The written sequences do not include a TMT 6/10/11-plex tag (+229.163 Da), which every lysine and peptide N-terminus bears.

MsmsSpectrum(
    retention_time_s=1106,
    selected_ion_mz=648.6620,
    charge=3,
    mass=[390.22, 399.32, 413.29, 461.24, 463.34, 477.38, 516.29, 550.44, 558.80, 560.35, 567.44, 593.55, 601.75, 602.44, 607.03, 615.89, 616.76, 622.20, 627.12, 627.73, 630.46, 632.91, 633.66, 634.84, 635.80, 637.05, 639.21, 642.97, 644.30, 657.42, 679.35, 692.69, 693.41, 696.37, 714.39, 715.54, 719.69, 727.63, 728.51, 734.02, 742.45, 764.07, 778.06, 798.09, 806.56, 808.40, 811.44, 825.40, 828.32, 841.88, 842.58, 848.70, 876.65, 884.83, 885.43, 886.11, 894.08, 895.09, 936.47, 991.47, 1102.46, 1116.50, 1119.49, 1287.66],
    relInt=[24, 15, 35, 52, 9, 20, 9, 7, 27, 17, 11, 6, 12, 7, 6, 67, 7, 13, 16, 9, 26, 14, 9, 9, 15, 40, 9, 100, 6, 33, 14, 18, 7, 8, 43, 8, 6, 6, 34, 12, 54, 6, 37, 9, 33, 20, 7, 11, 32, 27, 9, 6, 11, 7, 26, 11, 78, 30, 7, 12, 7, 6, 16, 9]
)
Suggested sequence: RFYEQM[+31.9898]NGPVAGASR
Match confidence: very likely, 90%
Next best: none
Elemental formula: C80[13C]4H131N24[15N]O26S
Mass error: +6.1 ppm
Matched intensity: 65%
Bonds covered: 12 of 14
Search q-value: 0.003
Protein match: Elongation factor 1-delta (EEF1D, P29692)
Position in protein: 24-38
Observed mass: 1942.964 Da
Peaks accounted for:
- p-H2O^3, 642.97
- b7^2, 615.89
- b10^2, 742.45
- y5, 461.24
- y8, 714.39
- b11^2, 778.06
- b4^2, 413.29
- y7, 657.42
- b12^2, 806.56
- y9, 828.32
- b6^2, 558.80
- b13^2, 841.88
- b14^2, 885.43
- y4, 390.22
- b5^2, 477.38
- b4-NH3, 808.40
- b9^2, 692.69
- y6, 560.35
- y11, 1119.49
- b8-NH3^2 or b8-H2O^2, 635.80
- b3-NH3, 679.35
- y10, 991.47
- b14-H2O^2, 876.65
- b4, 825.40
- b2-NH3, 516.29
- b8, 1287.66
- b3, 696.37
- y8 13C, 715.54
- y11-NH3, 1102.46
- y9-NH3, 811.44
- b5-NH3, 936.47
- b8^2, 644.30
- b7-H2O^2, 607.03
- b6, 1116.50

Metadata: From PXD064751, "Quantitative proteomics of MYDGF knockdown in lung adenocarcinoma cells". In terms of species, the sample is from Homo sapiens. The study examines which biological processes MYDGF regulates in lung cells, following its identification as a candidate regulator in EGFR wild-type lung adenocarcinoma. Cells from a normal lung fibroblast line, an EGFR wild-type and an EGFR-mutant adenocarcinoma line were treated with control or MYDGF siRNA and compared by TMT 6-plex proteomics. All six runs are strong cation exchange fractions of one pooled TMT mix. The enzyme used for digestion was trypsin. The instrument in this experiment was Orbitrap Fusion Lumos; ions were fragmented by CID. The fragment scans are low resolution (about ±0.5 m/z).